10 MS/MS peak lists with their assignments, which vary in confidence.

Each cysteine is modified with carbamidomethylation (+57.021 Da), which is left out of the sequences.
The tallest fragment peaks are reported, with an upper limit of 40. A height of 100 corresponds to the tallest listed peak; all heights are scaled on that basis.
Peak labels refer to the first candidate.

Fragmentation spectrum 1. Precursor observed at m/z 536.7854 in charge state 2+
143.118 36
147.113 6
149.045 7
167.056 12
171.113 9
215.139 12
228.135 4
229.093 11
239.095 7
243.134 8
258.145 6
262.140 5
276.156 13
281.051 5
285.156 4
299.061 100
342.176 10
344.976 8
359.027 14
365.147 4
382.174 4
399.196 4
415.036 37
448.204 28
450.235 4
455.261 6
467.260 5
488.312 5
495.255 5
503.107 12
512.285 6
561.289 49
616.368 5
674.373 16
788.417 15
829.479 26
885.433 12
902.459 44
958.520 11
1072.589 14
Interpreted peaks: y(1) +K = 147.113, y(2) +E = 276.156, y(4) +GD = 448.204, y(5) +L = 561.289, y(6) +I = 674.373, y(7) +N = 788.417, y(8) +N = 902.459, b(2) +GI = 171.113, b(3) +N = 285.156, b(4) +N = 399.196, b(5) +I = 512.285, y(2)-18 = 258.145, y(8)-17 = 885.433, b(4)-17 = 382.174, b(5)-17 = 495.255, a(2) = 143.118, internal-IN = 228.135, internal-NN = 229.093, internal-INN = 342.176, internal-INNI = 455.261
Ranked matches:
1. GINNILGDEK: confident
Elemental formula: C45H77N13O17
Share of listed intensity explained: 49%

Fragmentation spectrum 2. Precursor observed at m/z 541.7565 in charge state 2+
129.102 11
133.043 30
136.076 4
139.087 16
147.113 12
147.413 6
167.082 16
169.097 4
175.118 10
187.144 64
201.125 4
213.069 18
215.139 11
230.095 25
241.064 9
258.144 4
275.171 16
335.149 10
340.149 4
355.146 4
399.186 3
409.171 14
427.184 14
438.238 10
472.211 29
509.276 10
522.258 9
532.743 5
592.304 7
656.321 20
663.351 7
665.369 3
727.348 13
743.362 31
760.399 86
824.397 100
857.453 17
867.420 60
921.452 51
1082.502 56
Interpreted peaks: y(1) +R = 175.118, y(2) +C = 335.149, y(3) +H = 472.211, y(5) +LA = 656.321, y(6) +S = 743.362, b(3) +[-17.0265]-QDL = 340.149, b(4) +S = 427.184, b(4)-18 = 409.171, b(5)-18 = 522.258, a(4) = 399.186, parent-18(2+) = 532.743, parent = 1082.502, immonium C(cam) = 133.043
Ranked matches:
1. [-17.0265]-QDLSLAHCR: confident
Elemental formula: C44H71N15O15S
Share of listed intensity explained: 28%

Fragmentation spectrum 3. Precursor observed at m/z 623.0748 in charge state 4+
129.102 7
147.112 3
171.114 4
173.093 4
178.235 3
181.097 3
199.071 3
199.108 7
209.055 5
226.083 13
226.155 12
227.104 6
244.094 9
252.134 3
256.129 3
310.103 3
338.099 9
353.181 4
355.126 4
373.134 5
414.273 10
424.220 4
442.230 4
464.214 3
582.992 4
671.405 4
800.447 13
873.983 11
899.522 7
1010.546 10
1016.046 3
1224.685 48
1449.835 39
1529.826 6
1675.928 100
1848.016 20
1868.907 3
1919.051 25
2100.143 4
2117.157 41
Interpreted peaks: y(1) +K = 147.112, y(4) +PAV = 414.273, y(6) +EK = 671.405, y(7) +E = 800.447, y(8) +V = 899.522, y(11) +PEV = 1224.685, y(13) +PK = 1449.835, y(15) +PE = 1675.928, y(16)(2+) +A = 873.983, y(16)(3+) = 582.992, y(17) +T = 1848.016, y(18) +A = 1919.051, y(19)(2+) +T = 1010.546, y(20) +P = 2117.157, b(2) +EN = 244.094, b(3) +E = 373.134, y(1)-18 = 129.102, y(20)-17 = 2100.143, b(2)-18 = 226.083, b(3)-18 = 355.126, internal-AV = 171.114, internal-TA = 173.093, internal-PT-18 = 181.097, internal-PT = 199.108, internal-PK = 226.155, internal-EP = 227.104, internal-PTATA = 442.230
Ranked matches:
1. ENEPTATAPEPKPEVVEEKPAVK: confident
Elemental formula: C109H177N27O39
Share of listed intensity explained: 89%
Protein match: Uncharacterized protein LOC113501910 isoform X1 (LOC113501910, A0A7E5WED3)
Location: 120-142
Taxon: Trichoplusia ni

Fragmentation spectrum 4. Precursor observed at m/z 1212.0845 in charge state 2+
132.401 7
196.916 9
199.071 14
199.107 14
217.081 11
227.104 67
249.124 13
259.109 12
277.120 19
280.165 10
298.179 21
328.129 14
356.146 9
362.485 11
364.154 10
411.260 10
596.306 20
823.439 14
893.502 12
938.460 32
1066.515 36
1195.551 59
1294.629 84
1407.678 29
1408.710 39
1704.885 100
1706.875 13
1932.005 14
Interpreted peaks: y(5) = 596.306, y(7) +NI = 823.439, y(8) +D = 938.460, y(9) +Q = 1066.515, y(10) +E = 1195.551, y(11) +V = 1294.629, y(15) = 1704.885, b(2) +EF = 277.120, b(3) +S = 364.154, b(2)-18 = 259.109, a(2) = 249.124, internal-SE-18 = 199.071, internal-EP-28 = 199.107, internal-SE = 217.081, internal-EP = 227.104, internal-PSI-18 = 280.165, internal-PSI = 298.179, internal-EPE = 356.146, internal-PSII = 411.260
Ranked matches:
1. EFSEPEPSIIVEQDNITNFSK: probable
Elemental formula: C107H163N25O39
Share of listed intensity explained: 79%
Protein match: Uncharacterized protein LOC113501503 (LOC113501503, A0A7E5WCM8)
Location: 90-110
Taxon: Trichoplusia ni

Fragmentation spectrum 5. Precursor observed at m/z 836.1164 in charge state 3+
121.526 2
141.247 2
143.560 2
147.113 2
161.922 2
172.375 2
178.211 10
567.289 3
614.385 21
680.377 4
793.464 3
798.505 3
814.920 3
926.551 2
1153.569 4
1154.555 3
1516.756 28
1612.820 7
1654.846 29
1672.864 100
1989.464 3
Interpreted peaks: y(1) +K = 147.113, y(6) = 614.385, y(8) +AI = 798.505, y(9) +Q = 926.551, b(6) = 567.289, b(7) +I = 680.377, b(8) +I = 793.464, b(11) +CEA = 1153.569
Ranked matches:
1. ALSTHGIICEAVGGDVQAIPVSALK: probable
Elemental formula: C109H184N30O35S
Share of listed intensity explained: 17%
Protein match: Translation initiation factor IF-2, mitochondrial (LOC113492461, A0A7E5VBP5)
Location: 292-316
Taxon: Trichoplusia ni

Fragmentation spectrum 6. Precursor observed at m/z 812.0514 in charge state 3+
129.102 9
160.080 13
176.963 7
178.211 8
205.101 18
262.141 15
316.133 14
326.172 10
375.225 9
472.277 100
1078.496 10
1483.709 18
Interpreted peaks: y(2) +DK = 262.141, y(3) +L = 375.225, y(4) +P = 472.277, y(12) = 1483.709, y(1)-18 = 129.102, b(3)-18 = 316.133, b(20)-17(2+) = 1078.496, a(2) = 205.101, internal-PLD = 326.172
Ranked matches:
1. MTTSTSAGTICEQLNHMVPLDK: possible

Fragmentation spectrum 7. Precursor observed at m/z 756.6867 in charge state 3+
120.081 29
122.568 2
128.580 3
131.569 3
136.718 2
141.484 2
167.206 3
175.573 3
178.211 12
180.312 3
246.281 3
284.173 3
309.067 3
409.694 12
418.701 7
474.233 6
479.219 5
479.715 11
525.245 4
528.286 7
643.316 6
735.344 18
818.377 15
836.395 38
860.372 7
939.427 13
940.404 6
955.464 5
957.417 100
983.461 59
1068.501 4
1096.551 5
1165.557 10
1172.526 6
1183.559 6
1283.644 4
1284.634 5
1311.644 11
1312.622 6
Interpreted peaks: y(2) +HK = 284.173, y(6) = 643.316, y(8) +GC = 860.372, y(9) +P = 957.417, y(9)(2+) = 479.219, y(11) +SQ = 1172.526, b(4) = 474.233, b(6) +FN = 735.344, b(7) +T = 836.395, b(7)(2+) = 418.701, b(8) +F = 983.461, b(9) +L = 1096.551, b(10) +S = 1183.559, b(11) +Q = 1311.644, y(5)-17 = 525.245, y(9)-18 = 939.427, y(9)-17 = 940.404, b(7)-18 = 818.377, b(7)-18(2+) = 409.694, b(10)-18 = 1165.557, a(8) = 955.464, a(11) = 1283.644, immonium F = 120.081
Ranked matches:
1. RTTDFNTFLSQPGCTSGNHK: confident
Elemental formula: C95H146N30O33S
Share of listed intensity explained: 84%
Protein match: Cysteine and histidine-rich domain-containing protein (LOC113497396, A0A7E5VX96)
Location: 189-208
Taxon: Trichoplusia ni

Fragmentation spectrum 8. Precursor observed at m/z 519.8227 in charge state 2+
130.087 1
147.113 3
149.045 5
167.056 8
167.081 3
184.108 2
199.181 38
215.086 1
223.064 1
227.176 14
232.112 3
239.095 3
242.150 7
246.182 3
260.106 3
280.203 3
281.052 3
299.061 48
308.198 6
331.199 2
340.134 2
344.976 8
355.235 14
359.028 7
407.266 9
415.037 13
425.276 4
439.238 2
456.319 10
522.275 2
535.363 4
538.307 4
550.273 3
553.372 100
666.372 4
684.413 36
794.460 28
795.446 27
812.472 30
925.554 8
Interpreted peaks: y(1) +K = 147.113, y(2) +V = 246.182, y(4) +PI = 456.319, y(5) +P = 553.372, y(6) +M = 684.413, y(7) +Q = 812.472, y(8) +L = 925.554, b(2) +LL = 227.176, b(3) +Q = 355.235, y(1)-17 = 130.087, y(7)-17 = 795.446, a(2) = 199.181, internal-QM-28 = 232.112, internal-LQ = 242.150, internal-QM = 260.106, internal-PPI = 308.198, internal-PPIV = 407.266, internal-MPPI = 439.238
Ranked matches:
1. LLQMPPIVK: confident
Elemental formula: C49H87N11O11S
Share of listed intensity explained: 67%
Protein match: 28S ribosomal protein S22, mitochondrial (LOC113491756, A0A7E5V8U9)
Location: 106-114
Taxon: Trichoplusia ni

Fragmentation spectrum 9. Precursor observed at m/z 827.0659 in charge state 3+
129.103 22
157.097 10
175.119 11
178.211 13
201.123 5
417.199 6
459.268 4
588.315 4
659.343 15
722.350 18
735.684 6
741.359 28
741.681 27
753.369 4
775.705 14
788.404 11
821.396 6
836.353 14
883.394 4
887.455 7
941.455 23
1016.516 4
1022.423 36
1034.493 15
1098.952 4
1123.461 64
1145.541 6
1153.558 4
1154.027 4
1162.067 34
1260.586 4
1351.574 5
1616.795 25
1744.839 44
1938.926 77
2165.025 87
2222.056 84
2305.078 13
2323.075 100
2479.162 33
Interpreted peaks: y(1) +R = 175.119, y(4) +AVN = 459.268, y(5) +E = 588.315, y(6) +A = 659.343, y(7) +E = 788.404, y(8) +V = 887.455, y(9) +E = 1016.516, y(10) +E = 1145.541, y(11) +D = 1260.586, y(14) +LSR = 1616.795, y(15) +Q = 1744.839, y(16)(2+) +H = 941.455, y(17) +G = 1938.926, y(18)(2+) +E = 1034.493, y(19) +P = 2165.025, y(20) +G = 2222.056, y(20)(3+) = 741.359, y(21) +T = 2323.075, y(21)(2+) = 1162.067, b(2) +GV = 157.097, b(22) = 2305.078, y(21)-17(2+) = 1153.558, a(2) = 129.103, parent-17(3+) = 821.396, internal-VT = 201.123
Ranked matches:
1. GVTGPEGHQLSRDEEVEAEAVNR: confident
Elemental formula: C101H163N33O40
Share of listed intensity explained: 72%

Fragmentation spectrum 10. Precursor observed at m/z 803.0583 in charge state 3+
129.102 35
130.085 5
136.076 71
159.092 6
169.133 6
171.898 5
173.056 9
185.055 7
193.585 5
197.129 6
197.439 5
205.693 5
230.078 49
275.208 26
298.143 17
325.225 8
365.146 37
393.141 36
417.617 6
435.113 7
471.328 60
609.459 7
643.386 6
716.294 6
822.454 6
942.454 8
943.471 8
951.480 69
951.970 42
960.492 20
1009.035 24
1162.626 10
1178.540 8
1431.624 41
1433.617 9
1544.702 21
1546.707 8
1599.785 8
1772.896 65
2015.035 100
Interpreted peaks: y(2) +KK = 275.208, y(4) +PV = 471.328, y(6) +GD = 643.386, y(8) +MW = 960.492, y(15) = 1772.896, y(16)(2+) +E = 951.480, y(17) +L = 2015.035, b(2) +DG = 173.056, b(3) +G = 230.078, b(4) +Y = 393.141, y(1)-18 = 129.102, y(1)-17 = 130.085, y(8)-17 = 943.471, y(16)-18(2+) = 942.454, a(4) = 365.146, internal-PV-28 = 169.133, internal-PV = 197.129, internal-PVK = 325.225, immonium Y = 136.076, immonium W = 159.092
Ranked matches:
1. DGGYLEEDEGRLIMWGDPVKK: probable
Elemental formula: C106H163N27O35S
Share of listed intensity explained: 72%
Protein match: Probable arginine--tRNA ligase, cytoplasmic (LOC113497820, A0A7E5VYG1)
Location: 373-393
Taxon: Trichoplusia ni

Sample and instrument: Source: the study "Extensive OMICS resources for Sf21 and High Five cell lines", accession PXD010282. Organisms in this study: Spodoptera frugiperda and Trichoplusia ni. The protein sample was treated with trypsin for digestion. The peak lists were processed by MaxQuant, which moves fragments of known charge to their 1+ m/z.